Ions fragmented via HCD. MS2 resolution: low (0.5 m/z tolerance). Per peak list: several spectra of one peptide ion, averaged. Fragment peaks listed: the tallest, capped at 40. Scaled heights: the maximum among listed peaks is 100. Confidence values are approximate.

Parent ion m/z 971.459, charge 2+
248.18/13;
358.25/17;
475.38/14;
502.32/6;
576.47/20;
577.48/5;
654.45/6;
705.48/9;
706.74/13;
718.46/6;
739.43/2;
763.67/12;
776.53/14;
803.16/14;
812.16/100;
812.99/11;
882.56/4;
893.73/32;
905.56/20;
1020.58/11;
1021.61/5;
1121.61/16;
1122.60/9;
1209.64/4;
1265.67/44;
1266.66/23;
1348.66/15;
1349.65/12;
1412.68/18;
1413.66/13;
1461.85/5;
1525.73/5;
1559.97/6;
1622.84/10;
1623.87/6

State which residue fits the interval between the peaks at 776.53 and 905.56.
Observed 129.03, residue mass 129.04, matched to glutamate (E).

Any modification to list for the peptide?
Yes, the peptide carries oxidation on M6.

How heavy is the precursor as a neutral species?
1940.903 Da = 2 × (m/z − 1.00728).

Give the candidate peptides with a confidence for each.
GVYPLM[+15.9949]GSTDEAETGGLTK (secure, 99%)

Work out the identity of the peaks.
mz,ion
248.18,y2
475.38,y5
576.47,y6
577.48,y6 13C
705.48,y7
706.74,y14++
763.67,y15++
776.53,y8
803.16,y16-H2O++
812.16,y16++
893.73,y17++
905.56,y9
1020.58,y10
1021.61,y10 13C
1121.61,y11
1122.60,y11 13C
1209.64,a12
1265.67,y13
1266.66,y13 13C
1348.66,b13-H2O
1349.65,b13-H2O 13C
1412.68,y14
1413.66,y14 13C
1525.73,y15
1622.84,y16
1623.87,y16 13C

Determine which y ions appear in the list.
y2, y5, y6, y7, y8, y9, y10, y11, y13, y14, y15, y16 and y17.